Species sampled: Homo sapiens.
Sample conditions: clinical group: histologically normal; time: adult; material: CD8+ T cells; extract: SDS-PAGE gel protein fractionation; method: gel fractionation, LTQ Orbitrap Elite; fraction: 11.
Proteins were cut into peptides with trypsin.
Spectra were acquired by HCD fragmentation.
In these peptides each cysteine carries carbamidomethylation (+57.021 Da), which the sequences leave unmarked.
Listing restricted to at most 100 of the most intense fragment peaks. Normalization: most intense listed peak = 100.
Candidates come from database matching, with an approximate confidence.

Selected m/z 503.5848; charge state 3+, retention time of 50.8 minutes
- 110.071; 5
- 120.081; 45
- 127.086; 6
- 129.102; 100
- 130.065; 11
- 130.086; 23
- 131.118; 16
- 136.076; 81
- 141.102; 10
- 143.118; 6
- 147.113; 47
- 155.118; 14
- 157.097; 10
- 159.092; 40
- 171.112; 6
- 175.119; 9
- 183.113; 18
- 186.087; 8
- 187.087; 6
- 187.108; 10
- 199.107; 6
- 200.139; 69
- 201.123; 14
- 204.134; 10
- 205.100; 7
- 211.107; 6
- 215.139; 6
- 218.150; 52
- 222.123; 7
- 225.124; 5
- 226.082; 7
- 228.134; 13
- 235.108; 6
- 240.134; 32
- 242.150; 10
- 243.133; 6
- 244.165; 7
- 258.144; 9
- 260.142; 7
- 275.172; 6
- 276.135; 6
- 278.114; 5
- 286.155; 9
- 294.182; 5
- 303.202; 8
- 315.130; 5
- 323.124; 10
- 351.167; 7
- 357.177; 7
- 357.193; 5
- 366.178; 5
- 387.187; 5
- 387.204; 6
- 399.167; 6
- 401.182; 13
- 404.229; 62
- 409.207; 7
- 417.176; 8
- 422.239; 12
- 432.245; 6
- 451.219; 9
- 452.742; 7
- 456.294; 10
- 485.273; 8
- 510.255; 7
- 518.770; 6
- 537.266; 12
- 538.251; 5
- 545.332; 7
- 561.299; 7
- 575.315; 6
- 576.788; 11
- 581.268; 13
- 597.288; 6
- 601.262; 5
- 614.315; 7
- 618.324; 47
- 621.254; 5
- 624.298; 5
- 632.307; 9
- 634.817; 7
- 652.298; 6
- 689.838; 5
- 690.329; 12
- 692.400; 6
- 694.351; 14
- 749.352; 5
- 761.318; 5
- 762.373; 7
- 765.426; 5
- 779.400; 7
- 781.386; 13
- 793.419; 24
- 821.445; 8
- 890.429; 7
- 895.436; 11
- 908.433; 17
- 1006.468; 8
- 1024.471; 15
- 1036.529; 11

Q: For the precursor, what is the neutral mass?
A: Subtract 1.00728 from the m/z and multiply the result by 3: 1507.733 Da.

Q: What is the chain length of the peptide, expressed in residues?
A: 12 residues long.

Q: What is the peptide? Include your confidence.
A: NLEKENYDVWAK
Reliability: secure
Other contenders: none close

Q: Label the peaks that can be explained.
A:
- y1-H2O, 129.102
- y1-NH3, 130.086
- Imm-Y, 136.076
- y1, 147.113
- Imm-W, 159.092
- a2, 200.139
- y2-NH3, 201.123
- b2-NH3, 211.107
- int. LE-CO, 215.139
- y2, 218.150
- int. LE-H2O, 225.124
- b2, 228.134
- int. EK-H2O, 240.134
- int. LE, 243.133
- int. EK, 258.144
- int. NY, 278.114
- int. VW, 286.155
- b3, 357.177
- int. VWA, 357.193
- int. EKE, 387.187
- y3-NH3, 387.204
- int. DVW, 401.182
- y3, 404.229
- b4, 485.273
- y9++, 576.788
- b5-NH3, 597.288
- b5, 614.315
- y5, 618.324
- y10-H2O++, 632.307
- y6, 781.386
- y7, 895.436
- y8-H2O, 1006.468
- y8, 1024.471